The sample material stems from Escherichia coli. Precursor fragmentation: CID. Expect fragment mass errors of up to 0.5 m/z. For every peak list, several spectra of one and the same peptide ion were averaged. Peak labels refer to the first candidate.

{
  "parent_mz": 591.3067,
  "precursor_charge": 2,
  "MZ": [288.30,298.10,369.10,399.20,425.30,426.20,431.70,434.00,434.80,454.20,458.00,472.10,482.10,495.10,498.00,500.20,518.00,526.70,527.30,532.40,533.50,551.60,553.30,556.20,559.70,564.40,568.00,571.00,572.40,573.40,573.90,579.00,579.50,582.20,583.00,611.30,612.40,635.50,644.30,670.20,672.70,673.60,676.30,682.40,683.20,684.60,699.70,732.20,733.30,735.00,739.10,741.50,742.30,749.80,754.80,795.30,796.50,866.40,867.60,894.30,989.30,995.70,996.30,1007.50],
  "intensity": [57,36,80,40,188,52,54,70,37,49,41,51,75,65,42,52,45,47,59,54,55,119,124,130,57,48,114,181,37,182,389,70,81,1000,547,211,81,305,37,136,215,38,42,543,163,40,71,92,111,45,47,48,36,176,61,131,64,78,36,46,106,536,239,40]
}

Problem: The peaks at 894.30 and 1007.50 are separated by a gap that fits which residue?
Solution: gap=113.20; residue=leucine or isoleucine (L/I); residue mass=113.08

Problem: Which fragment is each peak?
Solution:
ion	m/z
y3 +HLR	425.30
y4 +W	611.30
y5 +A	682.40
y6 +I	795.30
y8 +EA	995.70
b5	500.20
b8 +AWH	894.30
b9 +L	1007.50
b3-H2O	298.10
b4-H2O	369.10
b6-H2O	553.30
parent-H2O++	582.20
y3 M+1	426.20
y4 M+1	612.40

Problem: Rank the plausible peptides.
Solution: EGEAIAWHLR
ID confidence: 99%

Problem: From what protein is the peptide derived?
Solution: DNA topoisomerase 1 (topA, P06612), residues 115 to 124.

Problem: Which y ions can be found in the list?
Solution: y3, y4, y5, y6 and y8.